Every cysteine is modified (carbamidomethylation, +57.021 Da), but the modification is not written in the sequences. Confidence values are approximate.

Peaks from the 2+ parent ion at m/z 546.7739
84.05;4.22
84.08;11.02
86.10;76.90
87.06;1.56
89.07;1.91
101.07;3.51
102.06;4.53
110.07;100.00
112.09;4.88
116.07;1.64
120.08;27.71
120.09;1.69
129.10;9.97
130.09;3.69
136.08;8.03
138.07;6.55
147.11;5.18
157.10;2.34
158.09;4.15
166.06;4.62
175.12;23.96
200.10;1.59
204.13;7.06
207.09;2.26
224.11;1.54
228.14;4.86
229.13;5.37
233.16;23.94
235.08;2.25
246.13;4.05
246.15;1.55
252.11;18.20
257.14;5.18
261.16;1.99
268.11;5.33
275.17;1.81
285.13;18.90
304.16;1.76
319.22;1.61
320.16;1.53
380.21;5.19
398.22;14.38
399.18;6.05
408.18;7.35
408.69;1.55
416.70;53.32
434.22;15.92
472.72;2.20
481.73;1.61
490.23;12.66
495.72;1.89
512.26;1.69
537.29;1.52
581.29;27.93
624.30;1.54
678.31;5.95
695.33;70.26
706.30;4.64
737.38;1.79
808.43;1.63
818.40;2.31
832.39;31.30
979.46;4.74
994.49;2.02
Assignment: IFHNFGMAR, high, 99%
Molecular formula: C50H73N15O11S; Calculated monoisotopic mass: 1091.5335 Da; Matched intensity: 81%; Bond coverage: 7 of 8; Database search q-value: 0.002; Protein: Acetyl-coenzyme A carboxylase carboxyl transferase subunit alpha (accA, A1B4I6)
Peak assignments: 86.10 imm. L/I, 87.06 imm. N, 110.07 imm. H, 112.09 imm. R-NH3, 120.08 imm. F, 158.09 y1-NH3, 175.12 y1, 224.11 internal-HN-CO, 233.16 a2, 246.15 y2, 252.11 internal-HN, 257.14 internal-FH-CO, 261.16 b2, 285.13 internal-FH, 380.21 b3-H2O, 398.22 b3, 399.18 internal-FHN, 408.18 y7-NH3(2+), 416.70 y7(2+), 434.22 y4, 490.23 y8(2+), 512.26 b4, 581.29 y5, 678.31 y6-NH3, 695.33 y6, 832.39 y7, 979.46 y8

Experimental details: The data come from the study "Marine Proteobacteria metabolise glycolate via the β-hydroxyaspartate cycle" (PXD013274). The biological source of the sample is Paracoccus denitrificans PD1222. Conditions of this sample: strain: PD1222; material: cells; time: mid-exponential phase; extract: SDS lysate, tryptic peptides (SP3). Proteins were proteolysed with trypsin. Instrument: Q Exactive.